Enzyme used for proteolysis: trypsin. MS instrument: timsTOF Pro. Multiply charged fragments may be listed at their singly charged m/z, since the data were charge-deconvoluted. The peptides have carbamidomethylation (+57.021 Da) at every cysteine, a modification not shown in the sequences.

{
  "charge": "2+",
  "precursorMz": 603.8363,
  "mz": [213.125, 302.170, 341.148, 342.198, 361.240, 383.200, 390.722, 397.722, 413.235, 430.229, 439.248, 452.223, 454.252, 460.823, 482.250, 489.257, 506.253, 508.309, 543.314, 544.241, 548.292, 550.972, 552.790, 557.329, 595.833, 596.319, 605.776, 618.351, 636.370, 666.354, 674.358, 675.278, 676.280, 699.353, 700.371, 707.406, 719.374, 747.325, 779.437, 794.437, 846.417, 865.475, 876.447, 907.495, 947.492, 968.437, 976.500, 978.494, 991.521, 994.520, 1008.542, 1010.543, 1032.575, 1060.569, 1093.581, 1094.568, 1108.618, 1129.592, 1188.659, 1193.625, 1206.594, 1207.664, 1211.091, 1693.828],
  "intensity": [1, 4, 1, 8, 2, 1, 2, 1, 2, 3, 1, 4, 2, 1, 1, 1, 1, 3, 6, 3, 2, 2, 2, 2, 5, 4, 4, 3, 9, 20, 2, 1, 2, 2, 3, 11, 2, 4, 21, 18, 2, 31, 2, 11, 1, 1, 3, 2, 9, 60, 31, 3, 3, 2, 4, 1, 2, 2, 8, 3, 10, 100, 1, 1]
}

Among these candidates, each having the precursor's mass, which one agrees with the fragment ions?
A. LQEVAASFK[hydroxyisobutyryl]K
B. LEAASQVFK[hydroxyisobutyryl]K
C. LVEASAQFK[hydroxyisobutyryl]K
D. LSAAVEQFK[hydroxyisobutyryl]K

LVEASAQFK[hydroxyisobutyryl]K, labeled C. Series b and y, matched ions: 4 for A, 4 for B, 12 for C and 5 for D.

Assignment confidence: high, 85%
Marked peaks:
342.198 b3
361.240 y2
397.722 y6++
413.235 b4
489.257 y8-NH3++
508.309 y3
636.370 y4
707.406 y5
794.437 y6
865.475 y7
976.500 y8-H2O
994.520 y8
1060.569 b9
1093.581 y9